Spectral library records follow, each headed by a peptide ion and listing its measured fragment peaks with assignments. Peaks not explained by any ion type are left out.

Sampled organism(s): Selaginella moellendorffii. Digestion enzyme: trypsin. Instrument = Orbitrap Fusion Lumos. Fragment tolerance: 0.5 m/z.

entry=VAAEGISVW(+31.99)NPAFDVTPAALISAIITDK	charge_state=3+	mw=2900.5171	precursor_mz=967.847
m/z (Th);Height;Ion
363.28;74;y3
476.48;93;y4
541.46;235;b6
607.15;284;y12²⁺
628.51;80;b7
657.68;93;y13²⁺
660.56;309;y6
745.75;169;b14²⁺
747.48;291;y7
748.66;110;y7 13C
795.17;187;b15²⁺
836.66;186;b16-H2O²⁺
845.88;748;b16²⁺
860.76;340;y8
861.78;161;y8 13C
928.67;73;b9-NH3
945.73;105;b9
1021.91;324;b20²⁺
1044.93;161;y10
1045.94;88;y10 13C
1059.74;128;b10
1060.74;96;b10 13C
1078.52;389;b21²⁺
1088.43;110;y20²⁺
1121.95;341;b22²⁺
1157.24;110;b23²⁺
1181.31;133;y22²⁺
1212.96;864;y12
1213.99;1000;b24²⁺
1227.77;87;b12
1228.95;74;b12 13C
1270.61;286;b25²⁺
1314.07;421;y13
1315.07;250;y13 13C
1320.88;94;b26²⁺
1489.99;83;b14
1490.86;72;b14 13C
1589.11;121;b15
1590.08;106;b15 13C
1690.13;229;b16
1691.25;211;b16 13C
$$$$
How sure: high, 85%